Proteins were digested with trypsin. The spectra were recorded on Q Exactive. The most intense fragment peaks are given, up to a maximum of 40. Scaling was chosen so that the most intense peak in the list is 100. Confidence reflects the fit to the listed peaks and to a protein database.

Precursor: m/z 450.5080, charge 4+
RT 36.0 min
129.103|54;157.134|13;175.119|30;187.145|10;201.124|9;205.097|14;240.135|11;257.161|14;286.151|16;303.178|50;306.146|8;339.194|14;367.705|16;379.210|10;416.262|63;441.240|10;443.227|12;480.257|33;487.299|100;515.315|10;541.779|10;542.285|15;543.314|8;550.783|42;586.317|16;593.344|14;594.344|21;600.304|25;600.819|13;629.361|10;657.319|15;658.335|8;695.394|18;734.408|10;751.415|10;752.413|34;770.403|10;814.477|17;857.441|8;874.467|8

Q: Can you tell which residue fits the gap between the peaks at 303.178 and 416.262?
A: Observed 113.084, residue mass 113.084, matched to leucine or isoleucine (L/I).

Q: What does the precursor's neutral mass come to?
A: By the relation M = (m/z − 1.00728) × 4, M is 1798.003 Da.

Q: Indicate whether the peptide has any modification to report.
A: Negative.

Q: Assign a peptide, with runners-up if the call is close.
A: KEQGVDLSKDVLALQR
Est. probability: 0.99

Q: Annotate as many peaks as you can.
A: y4 487.299 | y3 416.262 | y2 303.178 | b10^2+ 550.783 | y1 175.119 | y7 814.477 | y2-NH3 286.151 | b6 657.319 | b5 542.285 | b4 443.227 | b2-H2O 240.135 | b7 770.403 | b10-H2O^2+ 541.779 | y9^2+ 515.315 | y11^2+ 629.361 | int LS 201.124 | b8 857.441
Probably mixed in: FGTLTFGR (2+, m/z 449.74): b2 205.097 | b3 306.146 | y3 379.210 | y4 480.257 | y5 593.344 | y7 751.415